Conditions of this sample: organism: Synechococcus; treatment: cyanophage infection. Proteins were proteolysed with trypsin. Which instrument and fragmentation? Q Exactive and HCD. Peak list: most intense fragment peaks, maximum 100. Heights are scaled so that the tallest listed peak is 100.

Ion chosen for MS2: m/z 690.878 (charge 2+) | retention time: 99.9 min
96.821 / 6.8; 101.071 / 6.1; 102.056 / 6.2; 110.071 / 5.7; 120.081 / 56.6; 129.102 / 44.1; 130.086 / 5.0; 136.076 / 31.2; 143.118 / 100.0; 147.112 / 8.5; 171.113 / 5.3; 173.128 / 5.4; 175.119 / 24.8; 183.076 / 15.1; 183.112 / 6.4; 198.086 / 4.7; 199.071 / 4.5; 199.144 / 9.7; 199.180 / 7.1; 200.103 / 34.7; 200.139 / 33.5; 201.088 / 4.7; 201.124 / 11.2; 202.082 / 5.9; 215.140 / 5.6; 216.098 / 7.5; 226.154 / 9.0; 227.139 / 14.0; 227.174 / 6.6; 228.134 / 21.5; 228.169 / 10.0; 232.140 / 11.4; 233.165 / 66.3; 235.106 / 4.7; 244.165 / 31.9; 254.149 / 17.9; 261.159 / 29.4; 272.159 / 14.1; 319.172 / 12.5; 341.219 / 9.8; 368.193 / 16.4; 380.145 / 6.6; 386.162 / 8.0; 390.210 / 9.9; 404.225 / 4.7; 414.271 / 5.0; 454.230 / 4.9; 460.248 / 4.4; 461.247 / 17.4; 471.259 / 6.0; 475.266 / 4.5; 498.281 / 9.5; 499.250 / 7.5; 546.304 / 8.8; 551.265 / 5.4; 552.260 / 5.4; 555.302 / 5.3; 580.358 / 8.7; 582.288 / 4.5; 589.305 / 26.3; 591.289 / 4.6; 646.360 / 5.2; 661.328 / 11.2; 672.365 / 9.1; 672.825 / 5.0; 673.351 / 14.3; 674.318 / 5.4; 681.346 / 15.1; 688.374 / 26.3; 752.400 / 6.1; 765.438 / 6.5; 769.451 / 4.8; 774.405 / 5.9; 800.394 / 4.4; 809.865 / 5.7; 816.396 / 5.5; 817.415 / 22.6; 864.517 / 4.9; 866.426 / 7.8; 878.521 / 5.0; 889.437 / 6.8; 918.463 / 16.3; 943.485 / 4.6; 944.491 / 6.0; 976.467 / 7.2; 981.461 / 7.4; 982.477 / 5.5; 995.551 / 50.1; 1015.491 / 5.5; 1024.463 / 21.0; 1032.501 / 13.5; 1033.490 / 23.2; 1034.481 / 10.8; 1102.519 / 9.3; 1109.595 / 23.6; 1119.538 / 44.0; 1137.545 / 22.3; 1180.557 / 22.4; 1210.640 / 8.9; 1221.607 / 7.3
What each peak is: a1 (143.118), y9 (995.551), y1-H2O (129.102), y2 (244.165), y10 (1109.595), b2-H2O (254.149), b3-H2O (368.193), b2 (272.159), y2-NH3 (227.139), y9++ (498.281), y2-H2O (226.154), y11 (1210.640), y1 (147.112), immonium E (102.056), immonium Q (101.071), b1 (171.113), y10++ (555.302), y1-NH3 (130.086), y4 (414.271), internal-PEQV (454.230), y7 (769.451), internal-PEQVQ (582.288)
Putative IDs:
1. [Carbamidomethyl]-LTNPEQVQGLPK [80%]
2. another sequence or form [20%]